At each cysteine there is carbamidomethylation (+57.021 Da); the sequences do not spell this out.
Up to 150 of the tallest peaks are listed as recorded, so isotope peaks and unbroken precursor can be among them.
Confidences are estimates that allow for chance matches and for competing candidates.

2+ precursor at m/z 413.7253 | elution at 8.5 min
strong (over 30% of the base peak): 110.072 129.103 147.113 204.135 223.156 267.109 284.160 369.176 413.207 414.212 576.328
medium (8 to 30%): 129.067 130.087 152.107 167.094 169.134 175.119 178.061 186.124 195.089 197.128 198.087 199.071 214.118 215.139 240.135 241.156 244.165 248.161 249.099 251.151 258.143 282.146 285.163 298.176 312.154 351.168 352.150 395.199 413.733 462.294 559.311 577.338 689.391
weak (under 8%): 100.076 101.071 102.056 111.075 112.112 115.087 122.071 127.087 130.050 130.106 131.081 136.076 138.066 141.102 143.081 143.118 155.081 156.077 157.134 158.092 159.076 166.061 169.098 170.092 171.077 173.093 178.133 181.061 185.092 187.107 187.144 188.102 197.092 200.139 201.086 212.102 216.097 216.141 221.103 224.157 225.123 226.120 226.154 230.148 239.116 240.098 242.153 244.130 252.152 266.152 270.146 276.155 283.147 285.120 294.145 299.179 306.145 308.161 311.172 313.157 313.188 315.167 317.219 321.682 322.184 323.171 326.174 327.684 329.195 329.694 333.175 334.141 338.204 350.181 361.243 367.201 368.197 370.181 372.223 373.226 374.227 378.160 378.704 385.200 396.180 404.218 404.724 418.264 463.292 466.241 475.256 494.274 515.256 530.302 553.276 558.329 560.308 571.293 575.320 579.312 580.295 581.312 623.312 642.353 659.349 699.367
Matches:
#1 HITAAEGK (prob. 0.99)
Mods: none | Monoisotopic mass: 825.4345 Da | Precursor error: +1.9 ppm | Explained intensity: 27% | Bond coverage: 7 of 7 | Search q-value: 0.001 | Protein's organism: Homo sapiens | Observed mass: 825.436 Da | Specificity: one end was not made by the enzyme | Order not shown by the fragments: none
Peaks accounted for: 110.072 -> imm H | 129.103 -> y1-H2O | 147.113 -> y1 | 204.135 -> y2 | 223.156 -> a2 | 130.087 -> y1-NH3 | 251.151 -> b2 | 186.124 -> y2-H2O | 689.391 -> y7 | 102.056 -> imm E | 494.274 -> b5 | 315.167 -> y3-H2O | 404.218 -> y4 | 333.175 -> y3 | 111.075 -> imm H M+1 | 252.152 -> b2 M+1 | 130.106 -> y1-H2O M+1 | 244.130 -> int. TAA | 187.107 -> y2-NH3 | 404.724 -> parent-H2O^2 | 623.312 -> b6 | 226.120 -> int. TAA-H2O | 224.157 -> a2 M+1 | 475.256 -> y5

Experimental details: The sample was sourced from Homo sapiens. SDS lysis, bead homogenisation, SP3 clean-up, trypsin/LysC digestion, StageTips; pooled peptide reference; nanoLC C18 200-min gradient; Q Exactive HF-X Top20 DDA (reference) or Orbitrap Fusion (individual samples); label-free. Conditions of this sample: run type: pooled QC; method: Q Exactive HF-X, label-free data-dependent acquisition, unfractionated. Enzymatic digestion was performed using trypsin. The technique used to fragment the peptides was HCD.